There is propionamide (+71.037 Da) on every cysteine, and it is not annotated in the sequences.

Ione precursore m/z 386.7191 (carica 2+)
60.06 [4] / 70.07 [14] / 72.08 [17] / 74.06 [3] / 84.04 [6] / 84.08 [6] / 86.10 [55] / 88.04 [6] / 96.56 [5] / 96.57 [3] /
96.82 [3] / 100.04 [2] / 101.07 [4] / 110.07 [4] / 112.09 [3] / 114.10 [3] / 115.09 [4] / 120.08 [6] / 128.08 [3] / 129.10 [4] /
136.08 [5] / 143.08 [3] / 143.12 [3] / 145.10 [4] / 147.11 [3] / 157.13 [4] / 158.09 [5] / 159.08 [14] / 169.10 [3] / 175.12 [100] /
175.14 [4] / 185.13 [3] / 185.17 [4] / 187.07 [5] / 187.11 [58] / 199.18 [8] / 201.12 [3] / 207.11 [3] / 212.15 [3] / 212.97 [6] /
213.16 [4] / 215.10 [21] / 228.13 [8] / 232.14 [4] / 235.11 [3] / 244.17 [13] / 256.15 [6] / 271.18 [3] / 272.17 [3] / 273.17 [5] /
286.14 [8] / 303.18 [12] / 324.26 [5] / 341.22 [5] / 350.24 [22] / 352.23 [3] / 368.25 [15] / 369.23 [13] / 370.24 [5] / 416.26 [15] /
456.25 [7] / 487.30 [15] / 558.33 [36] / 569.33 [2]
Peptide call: DVAALAGR
Assignment confidence: near certain
Not ruled out: -
PTMs: none; Calculated monoisotopic mass: 771.4239 Da; Precursor error: -0.3 ppm; Intensity explained: 58%; Bonds covered: 6 of 7; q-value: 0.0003; Protein match: Biogenesis of lysosome-related organelles complex 1 subunit 3 (BLOC1S3, A5PJP1); Position in protein: 136-143; Observed mass: 771.424 Da; Order taken from the database: D1-V2
Peak assignments:
* 175.12 = y(1) +R
* 232.14 = y(2) +G
* 303.18 = y(3) +A
* 416.26 = y(4) +L
* 487.30 = y(5) +A
* 558.33 = y(6) +A
* 215.10 = b(2) +DV
* 286.14 = b(3) +A
* 158.09 = y(1)-NH3
* 88.04 = a(1)
* 187.11 = a(2)
* 115.09 = int AA-CO
* 143.08 = int AA
* 157.13 = int AL-CO
* 185.13 = int AL
* 72.08 = immonium V
* 86.10 = immonium L/I
* 112.09 = immonium R-NH3

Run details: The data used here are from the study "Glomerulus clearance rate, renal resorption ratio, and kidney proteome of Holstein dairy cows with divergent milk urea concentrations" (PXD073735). The specimen is from Bos taurus. Sample details: strain: German Holstein; material: kidney cortex and medulla; medium: total mixed ration, 15% crude protein. Protease used: trypsin. The peptides were measured on Q Exactive HF.